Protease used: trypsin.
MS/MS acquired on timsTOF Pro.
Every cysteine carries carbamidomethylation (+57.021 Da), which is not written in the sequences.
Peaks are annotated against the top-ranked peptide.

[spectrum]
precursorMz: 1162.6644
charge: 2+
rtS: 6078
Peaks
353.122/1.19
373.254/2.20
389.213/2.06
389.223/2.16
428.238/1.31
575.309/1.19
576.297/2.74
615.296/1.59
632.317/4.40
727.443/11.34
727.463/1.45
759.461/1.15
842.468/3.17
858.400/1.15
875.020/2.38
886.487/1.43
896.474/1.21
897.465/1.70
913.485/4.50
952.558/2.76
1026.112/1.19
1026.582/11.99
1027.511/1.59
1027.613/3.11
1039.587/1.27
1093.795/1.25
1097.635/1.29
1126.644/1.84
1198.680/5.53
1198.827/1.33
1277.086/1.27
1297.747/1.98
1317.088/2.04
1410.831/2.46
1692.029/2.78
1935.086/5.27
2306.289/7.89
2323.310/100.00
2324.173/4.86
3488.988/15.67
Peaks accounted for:
- y3, 373.254
- y7, 727.443
- y8, 842.468
- y11, 1097.635
- y12, 1198.680
- y14, 1410.831
- y17, 1692.029
- y18(2+), 875.020
- y19, 1935.086
- b3, 389.223
- b4, 575.309
- b5, 632.317
- b8, 913.485
- b9, 1026.582
- b12, 1297.747
- b5-17, 615.296
- b8-17, 896.474
- parent, 2323.310
ID: QFLWGPALLVTAALDPGVTVVR via the M+1 peak
Chance of being right: 90%
Chemical formula: C110H175N27O28
Backbone bonds with an ion: 11 of 21